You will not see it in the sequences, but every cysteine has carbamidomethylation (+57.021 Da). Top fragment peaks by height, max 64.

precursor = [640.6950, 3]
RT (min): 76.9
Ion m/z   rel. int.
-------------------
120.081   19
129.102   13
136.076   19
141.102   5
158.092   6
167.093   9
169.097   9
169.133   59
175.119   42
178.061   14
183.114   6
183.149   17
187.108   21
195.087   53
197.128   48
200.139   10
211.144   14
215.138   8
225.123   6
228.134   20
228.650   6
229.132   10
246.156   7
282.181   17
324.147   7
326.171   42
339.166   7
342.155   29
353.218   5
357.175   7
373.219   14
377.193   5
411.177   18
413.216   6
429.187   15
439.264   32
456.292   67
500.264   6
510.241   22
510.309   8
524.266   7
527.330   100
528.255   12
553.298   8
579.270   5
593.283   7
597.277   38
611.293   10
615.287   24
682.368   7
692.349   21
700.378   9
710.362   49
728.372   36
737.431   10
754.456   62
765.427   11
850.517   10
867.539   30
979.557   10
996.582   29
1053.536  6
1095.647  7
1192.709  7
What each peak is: 175.119 (y1), 246.156 (y2), 456.292 (y4), 228.650 (y4^2), 527.330 (y5), 754.456 (y7), 867.539 (y8), 996.582 (y9), 1095.647 (y10), 1192.709 (y11), 195.087 (b2), 342.155 (b3), 429.187 (b4), 528.255 (b5), 615.287 (b6), 728.372 (b7), 413.216 (b8^2), 1053.536 (b10), 158.092 (y1-NH3), 229.132 (y2-NH3), 439.264 (y4-NH3), 737.431 (y7-NH3), 850.517 (y8-NH3), 979.557 (y9-NH3), 324.147 (b3-H2O), 411.177 (b4-H2O), 510.241 (b5-H2O), 597.277 (b6-H2O), 710.362 (b7-H2O), 167.093 (a2), 500.264 (a5), 700.378 (a7), 141.102 (AP-CO internal), 169.097 (AP internal), 169.133 (PV-CO internal), 183.149 (IP-CO internal), 187.108 (SV internal), 197.128 (PV internal), 200.139 (LN-CO internal), 211.144 (IP internal), 228.134 (LN internal), 282.181 (IAP internal), 326.171 (PVE internal), 339.166 (ELN-H2O internal), 353.218 (APIA internal), 357.175 (ELN internal), 553.298 (PVELN internal), 120.081 (immonium F)
Best candidate: GHFSVSIPVELNIAPIAR - confident, 99%
Molecular formula: C88H142N24O24 | Monoisotopic mass: 1919.0629 Da | Intensity explained: 87% | Bond coverage: 14 of 17 | Measured neutral mass: 1919.063 Da

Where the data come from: Digestion protease: trypsin. Tandem mass spectra were obtained on Q Exactive.